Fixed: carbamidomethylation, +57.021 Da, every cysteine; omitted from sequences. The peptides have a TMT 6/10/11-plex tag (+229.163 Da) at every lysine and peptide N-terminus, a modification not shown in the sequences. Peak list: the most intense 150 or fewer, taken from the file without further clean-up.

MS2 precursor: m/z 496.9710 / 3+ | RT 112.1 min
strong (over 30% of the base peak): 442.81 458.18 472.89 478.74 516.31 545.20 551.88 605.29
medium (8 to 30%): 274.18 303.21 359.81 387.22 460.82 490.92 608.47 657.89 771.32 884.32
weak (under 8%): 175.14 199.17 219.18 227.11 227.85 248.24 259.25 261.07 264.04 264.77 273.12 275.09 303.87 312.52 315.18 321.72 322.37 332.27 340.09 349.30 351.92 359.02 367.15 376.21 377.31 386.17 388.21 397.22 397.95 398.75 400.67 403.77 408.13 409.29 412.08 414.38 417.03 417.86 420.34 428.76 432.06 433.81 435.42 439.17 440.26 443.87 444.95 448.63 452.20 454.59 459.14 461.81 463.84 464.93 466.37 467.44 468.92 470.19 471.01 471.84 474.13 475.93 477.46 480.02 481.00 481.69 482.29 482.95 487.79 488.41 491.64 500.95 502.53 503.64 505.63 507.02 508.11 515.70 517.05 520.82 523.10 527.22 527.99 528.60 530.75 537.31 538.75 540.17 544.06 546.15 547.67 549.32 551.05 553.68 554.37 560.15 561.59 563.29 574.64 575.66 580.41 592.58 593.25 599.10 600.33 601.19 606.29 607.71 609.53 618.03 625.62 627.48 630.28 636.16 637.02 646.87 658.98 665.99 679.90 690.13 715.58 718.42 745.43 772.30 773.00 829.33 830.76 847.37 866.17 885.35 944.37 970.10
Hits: {"TTIPELFAIVR": 0.99}
Formula: C67[13C]4H118N15[15N]O18
Calculated monoisotopic mass: 1487.8915 Da
Precursor error: -0.2 ppm
Intensity explained: 77%
Backbone bonds with an ion: 7 of 10
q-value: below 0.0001
From protein: CAP-Gly domain-containing linker protein 3 (Clip3, B9EHT4)
Protein positions: 76-86
Organism: Mus musculus
Neutral mass: 1487.891 Da
Residues the ladder does not order: T1-I3, P4-E5
Assigned peaks: 472.89 (y8++), 442.81 (b6++), 551.88 (b8++), 545.20 (b3), 516.31 (b7++), 605.29 (y5), 458.18 (y4), 387.22 (y3), 608.47 (b9++), 657.89 (b10++), 771.32 (b5), 359.81 (y6++), 884.32 (b6), 274.18 (y2), 303.21 (y5++ or a1), 490.92 (prec-H2O+++), 546.15 (b3 M+1), 718.42 (y6), 606.29 (y5 M+1), 459.14 (y4 M+1), 463.84 (y8-H2O++), 386.17 (b5++), 175.14 (y1), 885.35 (b6 M+1), 388.21 (y3 M+1), 772.30 (b5 M+1), 944.37 (y8)

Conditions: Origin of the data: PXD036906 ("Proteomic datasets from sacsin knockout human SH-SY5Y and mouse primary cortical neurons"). The sample material stems from Mus musculus. The proteins had been digested by trypsin. MS/MS fragmentation: CID. Low-resolution MS/MS; allow 0.5 m/z on fragment masses.